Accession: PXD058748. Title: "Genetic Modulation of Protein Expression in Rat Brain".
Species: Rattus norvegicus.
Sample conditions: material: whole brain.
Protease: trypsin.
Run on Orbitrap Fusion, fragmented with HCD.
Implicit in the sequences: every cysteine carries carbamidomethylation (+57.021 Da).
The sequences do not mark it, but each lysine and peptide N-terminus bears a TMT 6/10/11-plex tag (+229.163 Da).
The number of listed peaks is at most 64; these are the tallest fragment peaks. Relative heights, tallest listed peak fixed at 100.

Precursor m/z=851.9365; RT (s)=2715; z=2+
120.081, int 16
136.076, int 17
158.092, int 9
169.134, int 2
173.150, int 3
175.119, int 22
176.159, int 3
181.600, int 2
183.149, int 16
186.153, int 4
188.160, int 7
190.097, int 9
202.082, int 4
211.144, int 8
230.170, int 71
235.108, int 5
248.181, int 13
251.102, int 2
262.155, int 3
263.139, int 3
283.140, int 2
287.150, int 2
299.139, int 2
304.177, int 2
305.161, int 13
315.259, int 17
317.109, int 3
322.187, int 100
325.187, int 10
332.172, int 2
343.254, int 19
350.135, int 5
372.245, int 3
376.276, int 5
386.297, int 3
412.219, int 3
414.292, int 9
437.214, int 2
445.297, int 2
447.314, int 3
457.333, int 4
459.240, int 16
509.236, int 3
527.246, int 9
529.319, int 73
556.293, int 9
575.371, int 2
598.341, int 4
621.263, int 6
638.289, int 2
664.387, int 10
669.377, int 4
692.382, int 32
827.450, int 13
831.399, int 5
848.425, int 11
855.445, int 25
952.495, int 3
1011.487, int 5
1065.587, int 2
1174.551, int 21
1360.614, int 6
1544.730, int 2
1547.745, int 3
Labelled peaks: y1 +R 175.119 | y2 +F 322.187 | y3 +D 437.214 | y5 +NS 638.289 | y7 +PI 848.425 | y8 +Y 1011.487 | y9 +Y 1174.551 | y11 +AD 1360.614 | b1 +L 343.254 | b2 +A 414.292 | b3 +D 529.319 | b4 +Y 692.382 | b5 +Y 855.445 | b6 +P 952.495 | b7 +I 1065.587 | y1-NH3 158.092 | y2-H2O 304.177 | y2-NH3 305.161 | y5-NH3 621.263 | y7-NH3 831.399 | a1 315.259 | a2 386.297 | a4 664.387 | a5 827.450 | int PI-CO 183.149 | int NS 202.082 | int PI 211.144 | int NSD 317.109 | int PIN 325.187 | int ADY 350.135 | int PINS 412.219 | int PINSD 527.246 | F immonium 120.081 | Y immonium 136.076 | whole tag 230.170
Suggested sequence: LADYYPINSDFR
Estimated probability: 0.99
Modifications: only the fixed ones
Theoretical neutral mass: 1701.8565 Da
Share of listed intensity explained: 82%
Backbone bonds with an ion: 10 of 11
From protein: Electrogenic sodium bicarbonate cotransporter 1 (Slc4a4, Q9JI66)
Location: 607-618
Organism: Rattus norvegicus
Precursor neutral mass: 1701.858 Da
Residues whose order the peaks leave open: N8-S9